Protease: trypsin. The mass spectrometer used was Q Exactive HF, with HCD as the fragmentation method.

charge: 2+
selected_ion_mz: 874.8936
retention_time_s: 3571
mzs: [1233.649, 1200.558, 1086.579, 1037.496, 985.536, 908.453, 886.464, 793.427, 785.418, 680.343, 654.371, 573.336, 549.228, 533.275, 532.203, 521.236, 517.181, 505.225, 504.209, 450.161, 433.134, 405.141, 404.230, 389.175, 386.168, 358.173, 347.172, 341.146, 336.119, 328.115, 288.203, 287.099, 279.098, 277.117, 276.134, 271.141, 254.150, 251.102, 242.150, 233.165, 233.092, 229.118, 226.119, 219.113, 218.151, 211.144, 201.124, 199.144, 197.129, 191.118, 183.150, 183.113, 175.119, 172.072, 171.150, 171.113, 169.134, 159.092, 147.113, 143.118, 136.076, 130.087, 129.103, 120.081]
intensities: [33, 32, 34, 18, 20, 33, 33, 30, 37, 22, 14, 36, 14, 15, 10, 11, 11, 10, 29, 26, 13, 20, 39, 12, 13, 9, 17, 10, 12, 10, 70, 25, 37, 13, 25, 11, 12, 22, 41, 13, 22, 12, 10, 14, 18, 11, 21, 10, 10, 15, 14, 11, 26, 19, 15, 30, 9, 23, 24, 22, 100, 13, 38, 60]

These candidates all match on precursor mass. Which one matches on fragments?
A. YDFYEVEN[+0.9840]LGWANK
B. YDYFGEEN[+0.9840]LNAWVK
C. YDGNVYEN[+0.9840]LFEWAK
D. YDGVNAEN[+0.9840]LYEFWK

C, which is YDGNVYEN[+0.9840]LFEWAK.

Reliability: 0.99
Ions assigned:
120.081,imm(F)
129.103,y1-H2O
130.087,y1-NH3
136.076,imm(Y)
147.113,y1
159.092,imm(W)
172.072,GN internal
201.124,y2-NH3
218.151,y2
229.118,N[+0.9840]L internal
251.102,a2
271.141,GNV internal
277.117,FE internal
279.098,b2
287.099,DGN internal
336.119,b3
386.168,DGNV internal
404.230,y3
433.134,b4-NH3
450.161,b4
521.236,a5
532.203,b5-NH3
533.275,y4
549.228,b5
680.343,y5
793.427,y6
908.453,y7
1037.496,y8
1200.558,y9